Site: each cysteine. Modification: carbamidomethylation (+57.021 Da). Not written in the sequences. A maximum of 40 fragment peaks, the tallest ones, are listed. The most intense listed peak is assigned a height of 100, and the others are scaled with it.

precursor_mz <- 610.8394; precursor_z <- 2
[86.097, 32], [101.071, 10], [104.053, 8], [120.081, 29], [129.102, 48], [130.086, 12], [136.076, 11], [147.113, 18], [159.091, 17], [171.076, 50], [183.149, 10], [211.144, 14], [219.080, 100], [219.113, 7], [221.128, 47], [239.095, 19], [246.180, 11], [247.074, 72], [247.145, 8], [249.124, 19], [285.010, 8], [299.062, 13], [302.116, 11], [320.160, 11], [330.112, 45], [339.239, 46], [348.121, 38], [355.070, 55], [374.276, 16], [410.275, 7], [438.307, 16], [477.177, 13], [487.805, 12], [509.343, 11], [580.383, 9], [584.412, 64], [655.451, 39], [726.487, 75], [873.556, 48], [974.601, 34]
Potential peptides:
  DMTFAAPLKVK | 99%
Chemical formula: C56H93N13O15S | Share of listed intensity explained: 80% | Backbone bonds with an ion: 8 of 10 | Protein: DNA-directed RNA polymerase subunit beta (rpoB, B8GZW7) | Protein's organism: Caulobacter vibrioides | Neutral mass: 1219.664 Da | Stretches of unproven order: D1-M2, P7-L8
Identified fragments: 219.080 [a2] | 726.487 [y7] | 247.074 [b2] | 584.412 [y5] | 873.556 [y8] | 129.102 [y1-H2O] | 221.128 [int TF-CO] | 339.239 [int PLK] | 330.112 [b3-H2O] | 655.451 [y6] | 348.121 [b3] | 974.601 [y9] | 86.097 [immonium L/I] | 120.081 [immonium F] | 249.124 [int TF] | 147.113 [y1] | 438.307 [int PLKV] | 374.276 [y3] | 211.144 [int PL] | 477.177 [b4-H2O] | 487.805 [y9++] | 130.086 [y1-NH3] | 246.180 [y2] | 320.160 [int TFA] | 183.149 [int PL-CO] | 104.053 [immonium M] | 219.113 [int FA] | 410.275 [int APLK]

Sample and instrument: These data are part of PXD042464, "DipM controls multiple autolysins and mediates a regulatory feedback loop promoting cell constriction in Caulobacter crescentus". Material from Caulobacter vibrioides was analysed. Digest: trypsin. Peptides were fragmented with HCD and the spectra were recorded on Q Exactive Plus.